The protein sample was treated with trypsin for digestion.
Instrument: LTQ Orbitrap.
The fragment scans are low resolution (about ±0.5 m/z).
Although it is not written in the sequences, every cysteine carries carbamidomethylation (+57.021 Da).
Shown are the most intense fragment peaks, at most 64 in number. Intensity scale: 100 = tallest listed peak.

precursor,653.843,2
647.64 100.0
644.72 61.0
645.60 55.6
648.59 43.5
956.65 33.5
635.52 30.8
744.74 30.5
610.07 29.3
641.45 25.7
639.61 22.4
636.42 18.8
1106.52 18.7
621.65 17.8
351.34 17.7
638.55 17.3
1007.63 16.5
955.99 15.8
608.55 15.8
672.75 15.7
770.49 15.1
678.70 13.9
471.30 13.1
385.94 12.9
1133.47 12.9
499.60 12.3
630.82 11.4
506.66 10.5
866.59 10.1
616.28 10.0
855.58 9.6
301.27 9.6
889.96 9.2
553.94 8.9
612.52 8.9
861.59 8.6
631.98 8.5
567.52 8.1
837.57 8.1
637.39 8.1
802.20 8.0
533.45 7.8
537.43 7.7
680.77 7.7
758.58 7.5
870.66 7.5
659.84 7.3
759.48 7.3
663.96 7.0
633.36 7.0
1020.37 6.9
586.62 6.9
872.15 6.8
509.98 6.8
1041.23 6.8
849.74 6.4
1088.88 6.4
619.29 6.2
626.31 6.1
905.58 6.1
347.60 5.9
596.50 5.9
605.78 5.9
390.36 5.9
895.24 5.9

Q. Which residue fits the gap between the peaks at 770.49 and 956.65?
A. Gap: 186.16 | Match: tryptophan (W) | Residue mass: 186.08

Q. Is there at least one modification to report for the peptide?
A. The answer is no.

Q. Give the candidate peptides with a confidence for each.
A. SLNGDVIAWGFK - very likely, 95%

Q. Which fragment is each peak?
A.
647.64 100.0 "?"
644.72 61.0 "p-18^2"
645.60 55.6 "?"
648.59 43.5 "?"
956.65 33.5 "b9"
635.52 30.8 "?"
744.74 30.5 "?"
610.07 29.3 "?"
641.45 25.7 "?"
639.61 22.4 "?"
636.42 18.8 "?"
1106.52 18.7 "y10"
621.65 17.8 "?"
351.34 17.7 "y3"
638.55 17.3 "?"
1007.63 16.5 "?"
955.99 15.8 "?"
608.55 15.8 "y5"
672.75 15.7 "?"
770.49 15.1 "b8"
678.70 13.9 "?"
471.30 13.1 "?"
385.94 12.9 "?"
1133.47 12.9 "?"
499.60 12.3 "?"
630.82 11.4 "?"
506.66 10.5 "?"
866.59 10.1 "?"
616.28 10.0 "?"
855.58 9.6 "?"
301.27 9.6 "?"
889.96 9.2 "?"
553.94 8.9 "y10^2"
612.52 8.9 "?"
861.59 8.6 "?"
631.98 8.5 "?"
567.52 8.1 "?"
837.57 8.1 "?"
637.39 8.1 "?"
802.20 8.0 "?"
533.45 7.8 "?"
537.43 7.7 "y4"
680.77 7.7 "?"
758.58 7.5 "?"
870.66 7.5 "?"
659.84 7.3 "?"
759.48 7.3 "?"
663.96 7.0 "?"
633.36 7.0 "?"
1020.37 6.9 "?"
586.62 6.9 "?"
872.15 6.8 "?"
509.98 6.8 "?"
1041.23 6.8 "?"
849.74 6.4 "?"
1088.88 6.4 "?"
619.29 6.2 "?"
626.31 6.1 "?"
905.58 6.1 "?"
347.60 5.9 "?"
596.50 5.9 "?"
605.78 5.9 "?"
390.36 5.9 "?"
895.24 5.9 "?"